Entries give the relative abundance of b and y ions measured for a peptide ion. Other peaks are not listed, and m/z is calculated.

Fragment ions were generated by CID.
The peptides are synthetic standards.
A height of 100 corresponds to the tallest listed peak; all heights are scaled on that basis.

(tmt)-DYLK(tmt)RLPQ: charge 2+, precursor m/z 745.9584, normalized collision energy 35
573.863[100] <y7(2+)>;
672.924[38] <b7(2+)>;
567.855[33] <b5(2+)>;
624.397[28] <b6(2+)>;
345.197[17] <b1>;
1146.720[17] <y7>;
513.314[6] <y4>;
870.572[6] <y5>;
244.129[5] <y2>;
978.602[5] <b4>;
508.260[4] <b2>;
621.345[4] <b3>;
983.656[4] <y6>;
489.805[3] <b4(2+)>;
1247.788[3] <b6>;
492.332[2] <y6(2+)>;
1134.703[2] <b5>;
357.213[1] <y3>;
1344.840[1] <b7>

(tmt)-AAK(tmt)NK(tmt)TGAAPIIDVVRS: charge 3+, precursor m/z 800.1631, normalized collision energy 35
969.573[100] <y9>;
460.288[39] <y4>;
750.977[34] <b9(2+)>;
715.458[27] <b8(2+)>;
898.536[23] <y8>;
679.940[18] <b7(2+)>;
1049.641[13] <y16(2+)>;
856.045[12] <b11(2+)>;
600.905[11] <b5(2+)>;
778.472[10] <y13(2+)>;
912.587[10] <b12(2+)>;
1097.631[10] <y11>;
651.429[9] <b6(2+)>;
1019.635[9] <b14(2+)>;
1069.169[8] <b15(2+)>;
729.502[7] <b3>;
1040.610[7] <y10>;
835.494[6] <y14(2+)>;
1198.679[6] <y12>;
688.399[5] <y6>;
230.648[3] <y4(2+)>;
301.207[3] <b1>;
575.315[3] <y5>;
843.545[3] <b4>;
1014.122[3] <y15(2+)>;
344.703[2] <y6(2+)>;
361.219[2] <y3>;
485.290[2] <y9(2+)>;
599.843[2] <y12(2+)>;
1200.803[2] <b5>;
1500.947[2] <b9>;
372.244[1] <b2>;
401.245[1] <y7(2+)>

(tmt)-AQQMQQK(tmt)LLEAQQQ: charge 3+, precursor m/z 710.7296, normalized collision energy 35
829.441[100] <y7>;
928.527[74] <b12(2+)>;
764.458[65] <b9(2+)>;
992.556[58] <b13(2+)>;
864.498[56] <b11(2+)>;
651.374[27] <b7(2+)>;
603.273[15] <y5>;
474.231[9] <y4>;
688.365[7] <b4>;
275.135[5] <y2>;
403.194[4] <y3>;
557.324[4] <b3>;
657.883[3] <y9(2+)>;
721.912[2] <y10(2+)>;
851.461[2] <y12(2+)>;
915.491[2] <y13(2+)>;
429.266[1] <b2>;
593.853[1] <y8(2+)>;
816.424[1] <b5>

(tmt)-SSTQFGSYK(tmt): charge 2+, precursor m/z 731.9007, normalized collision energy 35
683.393[100] <y4>;
830.461[89] <y5>;
633.341[70] <b4>;
376.276[64] <y1>;
780.409[61] <b5>;
1146.599[60] <y8>;
539.339[47] <y2>;
924.462[40] <b7>;
1059.567[38] <y7>;
958.520[33] <y6>;
1087.526[29] <b8>;
626.371[25] <y3>;
505.282[24] <b3>;
837.430[23] <b6>;
404.234[21] <b2>;
317.202[20] <b1>

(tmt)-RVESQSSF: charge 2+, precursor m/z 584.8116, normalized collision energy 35
502.272[100] <b7(2+)>;
458.756[48] <b6(2+)>;
415.240[32] <b5(2+)>;
829.473[27] <b5>;
614.382[26] <b3>;
916.505[17] <b6>;
253.118[15] <y2>;
386.271[13] <b1>;
468.209[12] <y4>;
684.284[11] <y6>;
1003.537[11] <b7>;
351.211[9] <b4(2+)>;
485.340[9] <b2>;
701.414[7] <b4>;
555.241[5] <y5>;
166.086[4] <y1>;
340.150[4] <y3>;
783.352[1] <y7>

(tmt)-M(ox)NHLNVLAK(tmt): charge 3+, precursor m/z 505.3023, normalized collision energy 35
477.755[100] <b6(2+)>;
428.221[98] <b5(2+)>;
447.313[79] <y2>;
560.397[76] <y3>;
534.297[38] <b7(2+)>;
371.199[36] <b4(2+)>;
773.508[36] <y5>;
376.276[28] <y1>;
314.657[27] <b3(2+)>;
659.465[22] <y4>;
628.307[20] <b3>;
569.816[14] <b8(2+)>;
741.392[6] <b4>;
377.206[4] <b1>;
491.249[4] <b2>;
443.800[3] <y6(2+)>;
512.329[3] <y7(2+)>;
387.258[1] <y5(2+)>

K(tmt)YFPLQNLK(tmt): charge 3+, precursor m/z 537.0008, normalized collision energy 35
617.363[100] <b8(2+)>;
503.800[59] <b6(2+)>;
376.276[55] <y1>;
471.303[53] <y6(2+)>;
668.397[34] <b3>;
603.403[28] <y3>;
560.821[26] <b7(2+)>;
489.360[17] <y2>;
383.228[16] <b4(2+)>;
366.234[15] <y4(2+)>;
439.771[14] <b5(2+)>;
521.328[12] <b2>;
731.461[10] <y4>;
878.534[7] <b5>;
544.837[6] <y7(2+)>;
334.702[2] <b3(2+)>;
844.545[2] <y5>;
422.776[1] <y5(2+)>;
941.598[1] <y6>

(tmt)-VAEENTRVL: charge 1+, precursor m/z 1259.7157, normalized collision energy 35
1029.553[100] <b7>;
731.405[56] <y6>;
1128.621[43] <b8>;
602.362[35] <y5>;
772.404[25] <b5>;
658.361[22] <b4>;
529.318[20] <b3>;
873.452[17] <b6>;
931.484[8] <y8>;
400.276[7] <b2>;
488.319[5] <y4>;
860.447[5] <y7>;
387.271[1] <y3>

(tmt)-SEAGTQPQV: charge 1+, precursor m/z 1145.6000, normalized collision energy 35
803.410[100] <b6>;
1028.521[17] <b8>;
675.351[15] <b5>;
446.245[7] <b2>;
517.282[7] <b3>;
574.303[6] <b4>;
900.462[2] <b7>;
343.198[1] <y3>;
700.362[1] <y7>